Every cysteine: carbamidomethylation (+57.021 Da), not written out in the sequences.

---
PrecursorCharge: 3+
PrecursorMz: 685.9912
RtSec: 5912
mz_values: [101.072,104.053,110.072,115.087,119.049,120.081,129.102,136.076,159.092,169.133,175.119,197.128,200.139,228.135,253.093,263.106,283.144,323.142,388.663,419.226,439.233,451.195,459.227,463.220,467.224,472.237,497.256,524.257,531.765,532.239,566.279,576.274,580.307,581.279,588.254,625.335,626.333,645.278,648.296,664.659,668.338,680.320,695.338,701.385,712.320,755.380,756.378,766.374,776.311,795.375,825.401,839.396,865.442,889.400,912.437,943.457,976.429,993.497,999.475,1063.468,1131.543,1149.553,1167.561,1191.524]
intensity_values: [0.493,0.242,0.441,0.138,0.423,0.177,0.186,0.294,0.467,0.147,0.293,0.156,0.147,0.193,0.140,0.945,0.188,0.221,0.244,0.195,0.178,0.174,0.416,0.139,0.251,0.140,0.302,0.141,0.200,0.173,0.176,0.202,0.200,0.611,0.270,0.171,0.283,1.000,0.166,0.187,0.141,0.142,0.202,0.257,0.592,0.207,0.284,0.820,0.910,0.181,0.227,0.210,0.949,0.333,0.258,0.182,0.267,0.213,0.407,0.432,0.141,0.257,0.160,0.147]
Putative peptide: LTDHLDAVQSSLMGHM[+15.9949]ER [99%]
Modified residues: oxidation on M16
Chemical formula: C84H138N26O30S2
Theoretical neutral mass: 2054.9514 Da
Bond coverage: 15 of 17
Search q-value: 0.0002
Taxon: Gallus gallus
Order not fixed by the main ion series: T2-D3, M16-E17
Explained peaks:
ion	m/z
y1 +R	175.119
y3 +M[+15.9949]E	451.195
y4 +H	588.254
y5 +G	645.278
y5 2+	323.142
y6 +M	776.311
y6 2+	388.663
y7 +L	889.400
y8 +S	976.429
y9 +S	1063.468
y9 2+	532.239
y10 +Q	1191.524
y14 2+	795.375
y15 3+ +H	576.274
y17 3+ +TD	648.296
b4	467.224
b5 +L	580.307
b6 +D	695.338
b7 +A	766.374
b8 +V	865.442
b9 +Q	993.497
b9 2+	497.256
b11 +SS	1167.561
y4-CH4SO	524.257
y5-CH4SO	581.279
y6-CH4SO	712.320
y7-CH4SO	825.401
y8-CH4SO	912.437
b2-H2O	197.128
b10-H2O 2+	531.765
b11-H2O	1149.553
a4	439.233
prec-CH4SO 3+	664.659
prec-NH3 3+	680.320
VQ-CO internal	200.139
VQ internal	228.135
DH internal	253.093
imm Q	101.072
imm M	104.053
imm H	110.072

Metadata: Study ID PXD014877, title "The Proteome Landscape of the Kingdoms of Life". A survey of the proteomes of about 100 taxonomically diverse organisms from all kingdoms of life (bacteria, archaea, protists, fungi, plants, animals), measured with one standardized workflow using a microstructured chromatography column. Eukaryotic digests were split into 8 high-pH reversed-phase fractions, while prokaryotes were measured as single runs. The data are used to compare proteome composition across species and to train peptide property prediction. Recorded for this sample: organism: Gallus gallus; fraction: high-pH fraction 7. Enzyme used for proteolysis: trypsin. For these measurements the instrument was Q Exactive and fragmentation was done by HCD.